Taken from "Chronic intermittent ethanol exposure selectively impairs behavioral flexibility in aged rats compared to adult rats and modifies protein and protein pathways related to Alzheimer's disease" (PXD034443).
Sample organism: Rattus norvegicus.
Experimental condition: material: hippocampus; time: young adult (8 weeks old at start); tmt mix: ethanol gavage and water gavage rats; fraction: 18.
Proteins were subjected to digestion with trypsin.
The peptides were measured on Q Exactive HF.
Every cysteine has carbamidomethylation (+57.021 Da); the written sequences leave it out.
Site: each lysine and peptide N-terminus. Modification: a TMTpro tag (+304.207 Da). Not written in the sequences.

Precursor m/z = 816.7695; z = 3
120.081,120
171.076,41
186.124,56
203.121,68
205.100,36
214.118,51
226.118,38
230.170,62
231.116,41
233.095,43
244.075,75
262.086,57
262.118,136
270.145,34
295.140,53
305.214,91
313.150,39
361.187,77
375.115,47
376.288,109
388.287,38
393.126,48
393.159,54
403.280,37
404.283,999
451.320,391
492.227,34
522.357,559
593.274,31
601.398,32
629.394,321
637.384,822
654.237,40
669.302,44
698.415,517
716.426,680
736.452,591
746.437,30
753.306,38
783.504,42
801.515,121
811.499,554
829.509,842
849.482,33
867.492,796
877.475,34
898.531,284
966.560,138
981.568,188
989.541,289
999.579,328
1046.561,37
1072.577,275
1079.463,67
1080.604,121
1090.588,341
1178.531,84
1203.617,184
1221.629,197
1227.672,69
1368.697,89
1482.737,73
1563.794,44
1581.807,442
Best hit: VPQSICTMFNVMVDAK [confident]
Elemental formula: C95[13C]14H180N22[15N]4O30S3; Precursor error: -0.2 ppm; Bonds covered: 14 of 15; Source protein: Calcium-dependent secretion activator 1 (Cadps, Q62717); Residues: 1066-1081; Order not fixed by the main ion series: P2-Q3
Marked peaks: y1 = 451.320, y2 = 522.357, y3 = 637.384, y4 = 736.452, y5 = 867.492, y6 = 966.560, y7 = 1080.604, y8 = 1227.672, b1 = 404.283, b3 = 629.394, b4 = 716.426, b5 = 829.509, b6 = 989.541, b7 = 1090.588, b8 = 1221.629, b9 = 1368.697, b10 = 1482.737, b11 = 1581.807, y5-H2O = 849.482, b4-H2O = 698.415, b5-H2O = 811.499, b7-H2O = 1072.577, b8-H2O = 1203.617, b11-H2O = 1563.794, a1 = 376.288, a3 = 601.398, a5 = 801.515, int. NV-CO = 186.124, int. VM-CO = 203.121, int. TM-CO = 205.100, int. NV = 214.118, int. PQ = 226.118, int. VM = 231.116, int. TM = 233.095, int. CT-H2O = 244.075, int. CT = 262.086, int. FN = 262.118, int. PQS-H2O = 295.140, int. PQS = 313.150, int. FNV = 361.187, int. CTM-H2O = 375.115, int. CTM = 393.126, int. MFN = 393.159, int. MFNV = 492.227, imm(F) = 120.081, cleaved tag = 305.214